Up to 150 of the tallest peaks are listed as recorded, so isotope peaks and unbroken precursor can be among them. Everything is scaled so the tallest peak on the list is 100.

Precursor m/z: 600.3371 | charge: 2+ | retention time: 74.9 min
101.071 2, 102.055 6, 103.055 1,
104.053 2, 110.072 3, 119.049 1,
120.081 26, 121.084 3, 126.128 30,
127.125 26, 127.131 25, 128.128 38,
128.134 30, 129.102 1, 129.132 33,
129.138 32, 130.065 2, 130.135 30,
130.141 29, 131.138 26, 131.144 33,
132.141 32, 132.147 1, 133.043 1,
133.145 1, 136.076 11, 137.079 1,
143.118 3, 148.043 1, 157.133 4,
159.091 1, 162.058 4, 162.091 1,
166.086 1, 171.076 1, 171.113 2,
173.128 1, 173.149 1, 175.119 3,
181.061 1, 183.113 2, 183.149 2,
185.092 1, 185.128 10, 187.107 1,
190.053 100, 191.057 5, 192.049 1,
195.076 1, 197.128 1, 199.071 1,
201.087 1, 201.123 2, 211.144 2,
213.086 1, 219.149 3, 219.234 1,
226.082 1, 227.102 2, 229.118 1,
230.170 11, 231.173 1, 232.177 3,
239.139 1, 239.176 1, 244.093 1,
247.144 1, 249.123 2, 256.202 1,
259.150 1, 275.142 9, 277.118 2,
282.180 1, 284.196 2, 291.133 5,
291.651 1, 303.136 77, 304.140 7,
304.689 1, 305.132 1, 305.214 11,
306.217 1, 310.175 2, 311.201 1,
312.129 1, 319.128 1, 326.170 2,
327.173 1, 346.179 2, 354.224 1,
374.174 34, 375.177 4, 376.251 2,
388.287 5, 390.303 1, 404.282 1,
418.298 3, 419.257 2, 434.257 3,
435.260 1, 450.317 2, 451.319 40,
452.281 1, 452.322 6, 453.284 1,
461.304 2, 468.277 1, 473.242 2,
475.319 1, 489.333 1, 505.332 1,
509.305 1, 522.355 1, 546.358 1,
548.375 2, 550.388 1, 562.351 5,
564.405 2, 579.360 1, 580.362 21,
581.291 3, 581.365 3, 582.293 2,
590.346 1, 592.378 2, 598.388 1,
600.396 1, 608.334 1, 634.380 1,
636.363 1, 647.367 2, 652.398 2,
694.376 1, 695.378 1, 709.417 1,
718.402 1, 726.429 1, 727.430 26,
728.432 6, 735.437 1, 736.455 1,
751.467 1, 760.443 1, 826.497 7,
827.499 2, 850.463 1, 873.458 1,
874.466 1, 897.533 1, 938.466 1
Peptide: [+42.0106]-M[+15.9949]LAVFEK[+304.2071]
Estimated probability: 99%
Modified residues: acetylation on the N-terminus, oxidation on M1 and a TMTpro tag on K7; Calculated mass: 1198.6592 Da; Share of listed intensity explained: 84%; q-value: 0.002; Measured neutral mass: 1198.660 Da
Peak labels: immonium E (102.055); immonium M (104.053); immonium F (120.081); immonium F+i (121.084); reporter ion (126.128); reporter ion (127.125); reporter ion (127.131); reporter ion (128.128); reporter ion (128.134); reporter ion (129.132); reporter ion (129.138); reporter ion (130.135); reporter ion (130.141); reporter ion (131.138); reporter ion (131.144); reporter ion (132.141); reporter ion (132.147); reporter ion (133.145); AV-CO internal (143.118); LA-CO internal (157.133); a1 (162.058); AV internal (171.113); LA internal (185.128); b1 (190.053); b1+i (191.057); VF-CO internal (219.149); b2-CH4SO (239.139); VF internal (247.144); FE-CO internal (249.123); a2 (275.142); FE internal (277.118); LAV internal (284.196); b2 (303.136); b2+i (304.140); whole tag (305.214); whole tag+i (306.217); b3-CH4SO (310.175); a3 (346.179); b3 (374.174); b3+i (375.177); y1 (451.319); y1+i (452.322); b4 (473.242); y2-H2O (562.351); y2 (580.362); y2+i (581.365); y3-H2O (709.417); y3 (727.430); y3+i (728.432); y4 (826.497); y4+i (827.499); y5 (897.533)

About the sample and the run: The biological material was derived from Arabidopsis thaliana. Experimental condition: material: seedlings; medium: MS solid medium. Enzymatic digestion was performed using trypsin. Acquired on Q Exactive HF with HCD.